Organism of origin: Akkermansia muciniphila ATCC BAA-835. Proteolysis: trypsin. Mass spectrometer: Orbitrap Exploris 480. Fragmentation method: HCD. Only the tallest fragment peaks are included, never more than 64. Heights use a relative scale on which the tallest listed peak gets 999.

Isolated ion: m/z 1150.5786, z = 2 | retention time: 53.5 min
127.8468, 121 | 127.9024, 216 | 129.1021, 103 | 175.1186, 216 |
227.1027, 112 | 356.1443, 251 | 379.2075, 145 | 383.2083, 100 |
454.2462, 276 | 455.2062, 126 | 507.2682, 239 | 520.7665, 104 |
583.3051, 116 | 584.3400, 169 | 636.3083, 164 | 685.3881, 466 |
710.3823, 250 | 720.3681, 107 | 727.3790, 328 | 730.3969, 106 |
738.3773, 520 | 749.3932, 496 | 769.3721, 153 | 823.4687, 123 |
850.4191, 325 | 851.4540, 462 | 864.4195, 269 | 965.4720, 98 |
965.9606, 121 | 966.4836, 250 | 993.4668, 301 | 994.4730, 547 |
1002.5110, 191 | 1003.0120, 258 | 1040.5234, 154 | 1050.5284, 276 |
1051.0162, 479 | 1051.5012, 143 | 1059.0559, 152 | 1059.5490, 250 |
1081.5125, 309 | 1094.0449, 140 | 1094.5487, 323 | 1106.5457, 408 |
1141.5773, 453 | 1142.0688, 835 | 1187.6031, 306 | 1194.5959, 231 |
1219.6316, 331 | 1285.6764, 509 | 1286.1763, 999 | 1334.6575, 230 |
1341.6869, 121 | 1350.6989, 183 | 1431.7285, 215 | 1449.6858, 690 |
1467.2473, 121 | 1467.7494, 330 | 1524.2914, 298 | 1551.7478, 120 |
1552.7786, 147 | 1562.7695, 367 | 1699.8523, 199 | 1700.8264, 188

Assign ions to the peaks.
m/z 175.1186: y1 +R
m/z 379.2075: y3 +GF
m/z 507.2682: y4 +Q
m/z 636.3083: y5 +E
m/z 749.3932: y6 +L
m/z 864.4195: y7 +D
m/z 993.4668: y8 +E
m/z 1106.5457: y9 +L
m/z 1219.6316: y10 +I
m/z 1334.6575: y11 +D
m/z 1449.6858: y12 +D
m/z 1562.7695: y13 +I
m/z 1699.8523: y14 +H
m/z 850.4191: y14²⁺
m/z 965.4720: y16²⁺ +TE
m/z 1050.5284: y18²⁺ +IG
m/z 1094.0449: y19²⁺ +S
m/z 738.3773: b7
m/z 851.4540: b8 +I
m/z 966.4836: b9 +D
m/z 1081.5125: b10 +D
m/z 1194.5959: b11 +I
m/z 1551.7478: b14 +LED
m/z 583.3051: b6-H2O
m/z 720.3681: b7-H2O
m/z 710.3823: a7
m/z 823.4687: a8
m/z 1141.5773: precursor-H2O²⁺
m/z 1142.0688: precursor-NH3²⁺
m/z 1094.5487: y19²⁺ 13C

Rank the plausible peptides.
LSIGTEHIDDILEDLEQGFR (prob. 0.99)

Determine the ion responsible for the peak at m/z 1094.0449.
It is y19²⁺ at m/z 1094.0449: the last 19 residues (SIGTEHIDDILEDLEQGFR), charge 2+.

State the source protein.
O-acetylhomoserine/O-acetylserine sulfhydrylase (Amuc_2013, B2UP52), residues 406 to 425.

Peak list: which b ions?
b7, b8, b9, b10, b11 and b14.